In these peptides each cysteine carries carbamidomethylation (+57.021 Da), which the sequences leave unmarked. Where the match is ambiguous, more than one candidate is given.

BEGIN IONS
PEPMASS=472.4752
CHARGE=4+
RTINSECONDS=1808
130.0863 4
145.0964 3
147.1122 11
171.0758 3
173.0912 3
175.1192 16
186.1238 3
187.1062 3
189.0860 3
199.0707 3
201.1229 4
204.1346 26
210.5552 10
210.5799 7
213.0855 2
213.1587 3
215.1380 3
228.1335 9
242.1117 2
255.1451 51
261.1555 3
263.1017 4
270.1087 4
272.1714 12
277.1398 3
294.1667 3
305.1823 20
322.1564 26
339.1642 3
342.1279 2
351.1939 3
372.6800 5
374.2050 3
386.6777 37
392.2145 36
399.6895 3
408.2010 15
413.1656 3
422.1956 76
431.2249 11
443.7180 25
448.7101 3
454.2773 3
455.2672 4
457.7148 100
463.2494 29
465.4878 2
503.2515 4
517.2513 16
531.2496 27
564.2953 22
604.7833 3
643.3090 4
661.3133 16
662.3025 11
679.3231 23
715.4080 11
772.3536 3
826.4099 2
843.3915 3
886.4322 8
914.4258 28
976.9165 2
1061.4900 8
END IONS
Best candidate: HRHPDEAAFFDTASTGK (firm)
PTMs: none
Chemical formula: C82H119N25O27
Mass error: +0.5 ppm
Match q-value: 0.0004
Neutral mass: 1885.872 Da
Order taken from the database: H1-R2, P4-D5
Assignments: [(130.0863, "y1-NH3"), (145.0964, "internal TA-CO"), (147.1122, "y1"), (171.0758, "internal ST-H2O"), (173.0912, "internal TA"), (186.1238, "y2-H2O"), (187.1062, "y2-NH3"), (189.0860, "internal ST"), (204.1346, "y2"), (213.0855, "internal PD"), (263.1017, "internal FD"), (277.1398, "b2-NH3"), (294.1667, "b2"), (305.1823, "y3"), (322.1564, "b5++"), (342.1279, "internal PDE"), (374.2050, "y4-H2O"), (386.6777, "b6++"), (392.2145, "y4"), (413.1656, "internal PDEA"), (422.1956, "b7++"), (431.2249, "b3"), (448.7101, "b8-H2O++"), (457.7148, "b8++"), (463.2494, "y5"), (531.2496, "b9++"), (564.2953, "y6"), (604.7833, "b10++"), (643.3090, "b5"), (661.3133, "y7-H2O"), (662.3025, "b11++"), (679.3231, "y7"), (772.3536, "b6"), (843.3915, "b7"), (886.4322, "a8"), (914.4258, "b8"), (1061.4900, "b9")]

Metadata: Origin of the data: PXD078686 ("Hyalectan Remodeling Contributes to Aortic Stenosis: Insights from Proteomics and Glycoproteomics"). Sampled organism(s): Homo sapiens. Sample conditions: material: aortic valve leaflet; extract: 4 M guanidine hydrochloride extract (core matrisome), deglycosylated. The protease here was trypsin. Peptides were fragmented with HCD and the spectra were recorded on Q Exactive HF.